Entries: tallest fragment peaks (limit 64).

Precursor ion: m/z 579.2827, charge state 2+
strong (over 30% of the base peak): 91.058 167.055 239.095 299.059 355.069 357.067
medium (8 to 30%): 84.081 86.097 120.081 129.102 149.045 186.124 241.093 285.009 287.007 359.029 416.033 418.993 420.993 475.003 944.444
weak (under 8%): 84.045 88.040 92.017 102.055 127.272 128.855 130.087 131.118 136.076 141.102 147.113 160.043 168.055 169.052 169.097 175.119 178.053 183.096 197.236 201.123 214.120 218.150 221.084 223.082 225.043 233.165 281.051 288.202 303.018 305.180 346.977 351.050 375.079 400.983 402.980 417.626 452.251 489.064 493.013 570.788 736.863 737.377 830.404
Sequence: NVNGSAYFSAK
Confidence: 0.90
Modified residues: none; Monoisotopic mass: 1156.5513 Da; Precursor error: -0.4 ppm; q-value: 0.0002; Protein's organism: Flavobacterium johnsoniae
Interpreted peaks: 147.113: y1 +K; 218.150: y2 +A; 305.180: y3 +S; 452.251: y4 +F; 830.404: y8; 944.444: y9 +N; 214.120: b2 +NV; 129.102: y1-H2O; 130.087: y1-NH3; 201.123: y2-NH3; 186.124: a2; 84.081: immonium K-NH3; 120.081: immonium F; 136.076: immonium Y

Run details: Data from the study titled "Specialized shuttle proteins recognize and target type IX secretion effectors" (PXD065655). Sampled organism(s): Flavobacterium johnsoniae. Sample details: strain: CJ1827 (streptomycin-resistant derivative of ATCC 17061); material: cell lysate; medium: Casitone Yeast Extract (CYE); extract: anti-GFP co-immunoprecipitation after DSSO cross-linking. Proteolytic enzyme: trypsin. MS/MS acquired on Q Exactive Plus. Peaks come from MaxQuant's processed lists, in which most multiply charged fragments are given as 1+.